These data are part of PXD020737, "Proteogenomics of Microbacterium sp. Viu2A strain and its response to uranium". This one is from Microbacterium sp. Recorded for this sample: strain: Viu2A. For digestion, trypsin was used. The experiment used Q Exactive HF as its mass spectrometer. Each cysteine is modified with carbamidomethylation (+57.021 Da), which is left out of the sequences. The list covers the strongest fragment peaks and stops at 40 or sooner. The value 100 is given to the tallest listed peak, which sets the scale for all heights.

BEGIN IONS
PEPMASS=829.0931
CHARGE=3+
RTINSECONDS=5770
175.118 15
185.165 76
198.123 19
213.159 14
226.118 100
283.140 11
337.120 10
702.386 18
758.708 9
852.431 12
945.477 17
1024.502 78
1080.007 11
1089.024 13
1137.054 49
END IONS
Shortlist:
#1 VLPQGTWAEVDRGTWSPSPVFR (highly likely)
PTMs: none; Formula: C114H169N31O32; Theoretical neutral mass: 2484.2550 Da; Share of listed intensity explained: 93%; Backbone bonds with an ion: 6 of 21; Protein match: Phosphoribosylformylglycinamidine cyclo-ligase (purM, A0A4Y4B8Z0); Location: 265-286; Observed mass: 2484.257 Da
Fragment ions: y1 (175.118), y6 (702.386), y15 2+ (852.431), y16 2+ (945.477), y18 2+ (1024.502), y20 2+ (1137.054), b2 (213.159), y19-NH3 2+ (1080.007), a2 (185.165), int PQ-CO (198.123), int PQ (226.118), int PQG (283.140)